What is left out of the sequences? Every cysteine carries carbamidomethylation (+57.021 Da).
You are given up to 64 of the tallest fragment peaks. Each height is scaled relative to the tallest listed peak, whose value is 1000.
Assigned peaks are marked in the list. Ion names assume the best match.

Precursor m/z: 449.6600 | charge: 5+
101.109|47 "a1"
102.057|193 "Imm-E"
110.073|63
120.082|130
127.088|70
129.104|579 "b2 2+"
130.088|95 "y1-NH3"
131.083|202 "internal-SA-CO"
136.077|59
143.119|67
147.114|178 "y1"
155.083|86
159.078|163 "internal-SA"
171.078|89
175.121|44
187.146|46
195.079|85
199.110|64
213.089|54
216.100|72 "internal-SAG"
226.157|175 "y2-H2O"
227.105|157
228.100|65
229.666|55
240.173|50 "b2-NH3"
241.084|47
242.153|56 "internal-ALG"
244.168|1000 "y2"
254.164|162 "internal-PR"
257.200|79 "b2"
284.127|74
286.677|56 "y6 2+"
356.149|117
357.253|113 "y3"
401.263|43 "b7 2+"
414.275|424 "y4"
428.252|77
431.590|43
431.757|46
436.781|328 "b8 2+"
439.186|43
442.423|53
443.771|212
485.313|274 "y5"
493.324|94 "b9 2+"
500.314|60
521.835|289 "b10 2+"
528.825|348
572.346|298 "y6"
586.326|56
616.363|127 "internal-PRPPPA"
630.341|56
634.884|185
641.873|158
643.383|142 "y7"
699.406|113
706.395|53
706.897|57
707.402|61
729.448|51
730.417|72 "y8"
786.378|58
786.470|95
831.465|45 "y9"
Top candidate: KKPRPPPALGLEETSASAGLPK
How sure: 0.99
Mods: none | Formula: C100H170N28O30 | Mass error: -0.1 ppm | Bonds covered: 14 of 21 | Species: Homo sapiens | Measured neutral mass: 2243.264 Da

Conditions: Taxon: Homo sapiens. Conditions of this sample: strain: HEK293; material: cells; fraction: 01. The digesting enzyme was trypsin. Fragmentation type: HCD.